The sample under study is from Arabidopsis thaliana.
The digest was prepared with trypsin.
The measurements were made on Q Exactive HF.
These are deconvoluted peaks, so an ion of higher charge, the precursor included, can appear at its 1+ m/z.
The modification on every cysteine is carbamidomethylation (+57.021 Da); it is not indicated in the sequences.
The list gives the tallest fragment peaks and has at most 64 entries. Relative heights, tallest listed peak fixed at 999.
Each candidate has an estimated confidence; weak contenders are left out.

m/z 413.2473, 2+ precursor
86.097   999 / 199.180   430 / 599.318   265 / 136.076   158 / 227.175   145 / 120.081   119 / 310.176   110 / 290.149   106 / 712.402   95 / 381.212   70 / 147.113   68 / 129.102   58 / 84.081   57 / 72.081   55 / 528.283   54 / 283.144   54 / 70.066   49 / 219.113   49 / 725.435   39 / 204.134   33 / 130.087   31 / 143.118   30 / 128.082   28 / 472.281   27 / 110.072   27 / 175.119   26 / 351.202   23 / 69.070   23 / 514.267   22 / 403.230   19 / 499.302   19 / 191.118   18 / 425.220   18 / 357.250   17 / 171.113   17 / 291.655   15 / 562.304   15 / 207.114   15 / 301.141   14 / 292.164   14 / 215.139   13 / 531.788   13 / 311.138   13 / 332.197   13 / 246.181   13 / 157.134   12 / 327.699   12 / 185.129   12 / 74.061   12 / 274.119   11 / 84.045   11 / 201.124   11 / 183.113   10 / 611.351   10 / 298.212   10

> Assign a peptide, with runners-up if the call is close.
ILAFAYK [90%] or LLAFAYK [5%]
These differ only by I and L, which have the same mass.

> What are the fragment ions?
86.097 = imm(L/I), 199.180 = a2, 599.318 = y5, 136.076 = imm(Y), 227.175 = b2, 120.081 = imm(F), 310.176 = y2, 290.149 = AFA internal, 712.402 = y6, 381.212 = y3, 147.113 = y1, 129.102 = y1-18, 84.081 = imm(K-17), 528.283 = y4, 219.113 = AF internal, 130.087 = y1-17, 191.118 = AF-28 internal, 292.164 = y2-18, 332.197 = LAF internal, 157.134 = LA-28 internal, 185.129 = LA internal, 298.212 = b3

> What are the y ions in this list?
y1, y2, y3, y4, y5 and y6.

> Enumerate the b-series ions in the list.
b2 and b3.